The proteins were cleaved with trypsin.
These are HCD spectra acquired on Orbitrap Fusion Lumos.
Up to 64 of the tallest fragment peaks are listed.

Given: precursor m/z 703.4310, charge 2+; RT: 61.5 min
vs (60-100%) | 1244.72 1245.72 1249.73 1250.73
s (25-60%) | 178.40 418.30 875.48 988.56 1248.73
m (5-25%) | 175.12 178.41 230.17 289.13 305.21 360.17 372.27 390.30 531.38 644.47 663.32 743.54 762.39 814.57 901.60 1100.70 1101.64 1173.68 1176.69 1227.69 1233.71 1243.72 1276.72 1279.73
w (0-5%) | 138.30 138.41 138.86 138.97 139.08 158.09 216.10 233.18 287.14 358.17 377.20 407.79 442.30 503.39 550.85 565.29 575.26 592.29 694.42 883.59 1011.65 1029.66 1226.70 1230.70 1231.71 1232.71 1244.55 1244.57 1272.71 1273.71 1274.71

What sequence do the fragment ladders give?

A precursor at m/z 703.4310 with charge 2+ means a neutral mass of 1404.847 Da.

Starting from water plus a proton (19.018), the y series reads from the C-terminus:
y1 175.12: +156.10 = R
y3 377.20: +202.08 = possibly A + M, or T + T
y5 592.29: +215.09 = possibly N + T, or Q + S
y6 663.32: +71.03 = A
y7 762.39: +99.07 = V
y8 875.48: +113.09 = L/I
y9 988.56: +113.08 = L/I
Gap between the last y ion and the whole peptide (MH+): 417.29 = L/I with the terminal +304.21

We read the b series from the N-terminus, starting from a proton (1.007):
b1 418.30: +417.29 = L/I with the terminal +304.21
b2 531.38: +113.08 = L/I
b3 644.47: +113.09 = L/I
b4 743.54: +99.07 = V
b5 814.57: +71.03 = A
b6 901.60: +87.03 = S
b7 1029.66: +128.06 = Q
b8 1100.70: +71.04 = A
Beyond the last b ion, up to the whole peptide (MH+, less water): 287.14 = possibly M + R, or T + W

b 1100.70 plus y 175.12 differs from the neutral mass plus two protons by 131.04 = M

The spectrum matches [+304.2071]-LIIVASQAMR, whose calculated mass is 1404.845 Da. The mass differences alone cannot distinguish L from I.

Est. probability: 0.99
Peak identities:
| m/z | ion |
|---|---|
| 988.56 | y9 |
| 418.30 | b1 |
| 875.48 | y8 |
| 644.47 | b3 |
| 531.38 | b2 |
| 175.12 | y1 |
| 743.54 | b4 |
| 762.39 | y7 |
| 390.30 | a1 |
| 663.32 | y6 |
| 814.57 | b5 |
| 305.21 | whole tag |
| 1100.70 | b8 |
| 289.13 | y2-NH3 |
| 901.60 | b6 |
| 360.17 | y3-NH3 |
| 592.29 | y5 |
| 694.42 | prec-H2O++ |
| 883.59 | b6-H2O |
| 377.20 | y3 |
| 1029.66 | b7 |
| 158.09 | y1-NH3 |
| 503.39 | a2 |
| 1011.65 | b7-H2O |
| 358.17 | ASQA internal |
| 575.26 | y5-NH3 |
| 287.14 | ASQ internal |